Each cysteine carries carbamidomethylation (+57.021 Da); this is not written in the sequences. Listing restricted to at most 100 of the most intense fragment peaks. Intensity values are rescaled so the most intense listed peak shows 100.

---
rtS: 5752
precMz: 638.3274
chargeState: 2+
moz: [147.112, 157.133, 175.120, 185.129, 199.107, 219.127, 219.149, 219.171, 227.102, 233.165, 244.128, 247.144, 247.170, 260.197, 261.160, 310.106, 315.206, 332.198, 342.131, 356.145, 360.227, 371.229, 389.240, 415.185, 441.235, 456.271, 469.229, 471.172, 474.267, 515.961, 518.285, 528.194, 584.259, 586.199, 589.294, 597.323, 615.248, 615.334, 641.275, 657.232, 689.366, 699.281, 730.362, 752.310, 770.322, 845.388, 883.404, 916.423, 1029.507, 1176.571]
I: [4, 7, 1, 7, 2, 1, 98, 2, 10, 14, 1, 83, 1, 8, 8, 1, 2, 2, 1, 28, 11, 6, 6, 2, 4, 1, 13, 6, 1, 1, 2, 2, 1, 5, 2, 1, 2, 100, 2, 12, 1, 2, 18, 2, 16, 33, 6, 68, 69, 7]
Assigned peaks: 147.11 = y1 | 260.20 = y2 | 389.24 = y3 | 518.29 = y4 | 615.33 = y5 | 730.36 = y6 | 845.39 = y7 | 916.42 = y8 | 1029.51 = y9 | 1176.57 = y10 | 247.14 = b2 | 360.23 = b3 | 371.23 = y3-H2O | 597.32 = y5-H2O | 219.15 = a2 | 157.13 = LA-CO internal | 185.13 = LA internal | 199.11 = PE-CO internal | 227.10 = PE internal | 233.17 = FL-CO internal | 261.16 = FL internal | 332.20 = FLA internal | 342.13 = DPE internal | 356.15 = PEE internal | 415.19 = LADD internal | 469.23 = PEEI internal | 471.17 = DPEE internal
Hits:
- VFLADDPEEIK - 99%
Monoisotopic mass: 1274.6394 Da | Share of listed intensity explained: 90% | Bonds covered: 10 of 10 | Source protein: Pseudouridylate synthase (B9G79_03090, A0A1Z3N574) | Residues: 247-257

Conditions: Conditions of this sample: organism: Bdellovibrio bacteriovorus; material: cells; extract: whole cell extract; method: Q Exactive, HCD, 120 min gradient. The proteins had been digested by trypsin. Dissociation method: HCD.